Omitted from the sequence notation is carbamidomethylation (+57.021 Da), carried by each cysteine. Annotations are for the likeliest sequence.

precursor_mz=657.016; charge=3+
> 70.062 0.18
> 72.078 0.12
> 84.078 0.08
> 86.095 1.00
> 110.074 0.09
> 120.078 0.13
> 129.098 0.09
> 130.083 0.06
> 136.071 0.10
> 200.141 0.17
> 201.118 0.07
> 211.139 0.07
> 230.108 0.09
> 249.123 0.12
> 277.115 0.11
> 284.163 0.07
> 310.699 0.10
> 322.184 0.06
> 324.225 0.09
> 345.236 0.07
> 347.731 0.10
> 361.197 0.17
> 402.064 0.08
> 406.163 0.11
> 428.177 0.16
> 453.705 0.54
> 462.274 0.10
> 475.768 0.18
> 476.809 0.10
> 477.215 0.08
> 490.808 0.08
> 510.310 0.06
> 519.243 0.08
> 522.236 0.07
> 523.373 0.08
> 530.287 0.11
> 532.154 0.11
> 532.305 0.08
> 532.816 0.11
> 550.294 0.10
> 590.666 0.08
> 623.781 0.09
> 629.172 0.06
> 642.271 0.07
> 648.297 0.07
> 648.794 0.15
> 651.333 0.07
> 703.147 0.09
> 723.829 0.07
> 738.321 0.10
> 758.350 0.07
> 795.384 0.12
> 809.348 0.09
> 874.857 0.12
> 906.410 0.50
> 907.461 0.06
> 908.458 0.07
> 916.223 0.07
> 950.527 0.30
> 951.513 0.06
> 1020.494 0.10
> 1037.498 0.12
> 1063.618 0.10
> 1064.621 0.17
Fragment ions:
361.20,y2 +WR
738.32,y5 +DFD
809.35,y6 +A
906.41,y7 +P
453.71,y7++
723.83,y12++
200.14,b2 +KA
950.53,b9
475.77,b9++
1063.62,b10 +L
532.31,b10++
651.33,prec-NH3+++
324.23,internal PIL
428.18,internal PTND
70.06,imm. P
86.10,imm. L/I
120.08,imm. F
Best match: KAPILPTNDLPADFDWR (likely, 80%)
Precursor neutral mass: 1968.026 Da

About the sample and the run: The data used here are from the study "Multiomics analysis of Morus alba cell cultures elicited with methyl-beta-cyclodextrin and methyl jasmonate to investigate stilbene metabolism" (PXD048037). Sample species: Morus alba. The proteins were cleaved with trypsin. Instrument: 6550 iFunnel Q-TOF LC/MS (fragmentation by CID).